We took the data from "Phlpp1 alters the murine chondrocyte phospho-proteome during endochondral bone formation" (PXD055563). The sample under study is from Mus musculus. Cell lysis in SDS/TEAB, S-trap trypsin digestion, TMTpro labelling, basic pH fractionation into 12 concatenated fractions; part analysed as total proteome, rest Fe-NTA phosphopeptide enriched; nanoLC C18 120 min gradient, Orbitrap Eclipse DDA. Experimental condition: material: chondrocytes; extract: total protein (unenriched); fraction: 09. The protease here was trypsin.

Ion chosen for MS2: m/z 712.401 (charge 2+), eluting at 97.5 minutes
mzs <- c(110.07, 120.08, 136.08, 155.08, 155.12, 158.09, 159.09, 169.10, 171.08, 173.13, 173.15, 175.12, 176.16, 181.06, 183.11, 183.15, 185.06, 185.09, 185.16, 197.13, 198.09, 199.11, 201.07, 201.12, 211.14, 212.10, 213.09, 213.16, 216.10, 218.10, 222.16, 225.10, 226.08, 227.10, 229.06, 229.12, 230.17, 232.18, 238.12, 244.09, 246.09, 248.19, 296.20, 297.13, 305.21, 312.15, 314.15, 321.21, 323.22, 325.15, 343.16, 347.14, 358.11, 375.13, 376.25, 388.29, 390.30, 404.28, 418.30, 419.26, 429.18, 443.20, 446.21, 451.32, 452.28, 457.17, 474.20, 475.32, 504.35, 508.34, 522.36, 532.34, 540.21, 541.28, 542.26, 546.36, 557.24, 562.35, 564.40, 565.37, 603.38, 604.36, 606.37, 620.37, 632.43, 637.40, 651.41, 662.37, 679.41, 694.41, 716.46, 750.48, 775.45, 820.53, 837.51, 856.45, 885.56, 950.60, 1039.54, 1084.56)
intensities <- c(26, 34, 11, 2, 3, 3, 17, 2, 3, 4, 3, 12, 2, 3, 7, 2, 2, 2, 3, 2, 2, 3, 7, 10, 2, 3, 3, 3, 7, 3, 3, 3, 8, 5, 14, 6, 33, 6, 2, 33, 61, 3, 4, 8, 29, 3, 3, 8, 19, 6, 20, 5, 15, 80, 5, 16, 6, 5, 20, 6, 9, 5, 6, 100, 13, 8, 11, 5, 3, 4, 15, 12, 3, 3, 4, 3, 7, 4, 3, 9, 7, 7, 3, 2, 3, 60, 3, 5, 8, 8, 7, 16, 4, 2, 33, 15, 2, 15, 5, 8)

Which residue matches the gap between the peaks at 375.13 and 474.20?
Measured gap 99.07 versus residue mass 99.07: a match to valine (V).

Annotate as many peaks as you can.
451.32,y1 +K[+304.2071]
637.40,y2 +W
750.48,y3 +L
837.51,y4 +S
419.26,y4^2
950.60,y5 +I
246.09,b2 +MN
375.13,b3 +E
474.20,b4 +V
620.37,y2-NH3
229.06,b2-NH3
358.11,b3-NH3
457.17,b4-NH3
218.10,a2
347.14,a3
446.21,a4
173.13,internal IS-CO
183.11,internal IS-H2O
185.16,internal VI-CO
201.12,internal IS
213.16,internal VI
216.10,internal NE-CO
226.08,internal NE-H2O
229.12,internal EV
244.09,internal NE
325.15,internal NEV-H2O
343.16,internal NEV
159.09,immonium W
305.21,whole tag

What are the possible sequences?
MNEVISLWK[+304.2071]
Est. probability: 99%

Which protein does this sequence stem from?
Spectrin alpha chain, non-erythrocytic 1 (Sptan1, P16546), residues 653 to 661.

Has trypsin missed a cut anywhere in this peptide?
No missed cleavages.

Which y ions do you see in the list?
y1, y2, y3, y4 and y5.